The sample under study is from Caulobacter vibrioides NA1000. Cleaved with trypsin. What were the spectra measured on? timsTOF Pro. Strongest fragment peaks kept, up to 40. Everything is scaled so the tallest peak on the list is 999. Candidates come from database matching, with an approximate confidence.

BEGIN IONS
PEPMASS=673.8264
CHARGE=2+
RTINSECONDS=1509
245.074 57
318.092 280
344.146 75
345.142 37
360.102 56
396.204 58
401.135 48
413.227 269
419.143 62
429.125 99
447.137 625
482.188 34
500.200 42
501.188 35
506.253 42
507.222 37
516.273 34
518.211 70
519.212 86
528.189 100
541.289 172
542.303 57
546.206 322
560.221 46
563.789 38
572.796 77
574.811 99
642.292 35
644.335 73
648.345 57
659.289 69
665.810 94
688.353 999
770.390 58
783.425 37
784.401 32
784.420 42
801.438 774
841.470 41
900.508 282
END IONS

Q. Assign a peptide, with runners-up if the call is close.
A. SDDEVIFQHTR (prob. 90%)

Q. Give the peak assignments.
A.
413.227: y(3)+
541.289: y(4)+
688.353: y(5)+
801.438: y(6)+
900.508: y(7)+
572.796: y(9)++
318.092: b(3)+
447.137: b(4)+
546.206: b(5)+
659.289: b(6)+
396.204: y(3)-NH3+
783.425: y(6)-H2O+
563.789: y(9)-H2O++
429.125: b(4)-H2O+
528.189: b(5)-H2O+
419.143: a(4)+
518.211: a(5)+
344.146: int. DEV

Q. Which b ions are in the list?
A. b3, b4, b5 and b6.